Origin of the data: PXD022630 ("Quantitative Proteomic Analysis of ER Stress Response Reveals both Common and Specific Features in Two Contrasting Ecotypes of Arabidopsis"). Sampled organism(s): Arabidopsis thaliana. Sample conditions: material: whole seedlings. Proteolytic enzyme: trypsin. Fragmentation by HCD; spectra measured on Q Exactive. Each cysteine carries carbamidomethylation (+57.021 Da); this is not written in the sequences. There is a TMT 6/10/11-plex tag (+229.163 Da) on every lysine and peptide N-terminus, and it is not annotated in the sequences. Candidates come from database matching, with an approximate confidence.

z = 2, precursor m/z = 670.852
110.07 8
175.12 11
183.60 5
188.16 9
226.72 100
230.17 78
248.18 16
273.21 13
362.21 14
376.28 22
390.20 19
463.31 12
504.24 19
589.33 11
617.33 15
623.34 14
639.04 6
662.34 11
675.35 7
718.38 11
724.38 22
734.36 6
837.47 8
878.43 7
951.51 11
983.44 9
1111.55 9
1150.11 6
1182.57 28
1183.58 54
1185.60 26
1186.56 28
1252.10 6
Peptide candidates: {"CNLTCSK": "very high, 99%"}
Formula: C49[13C]8H99N13[15N]2O17S2
Monoisotopic mass: 1339.6994 Da
Intensity explained: 43%
Cleavages seen: 6 of 6
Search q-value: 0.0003
Measured neutral mass: 1339.689 Da
Fragment annotation: 230.17 intact tag | 724.38 y4 | 376.28 y1 | 504.24 b2 | 390.20 b1 | 617.33 b3 | 362.21 a1 | 623.34 y3 | 463.31 y2 | 951.51 y6 | 662.34 parent-NH3++ | 718.38 b4 | 589.33 a3 | 837.47 y5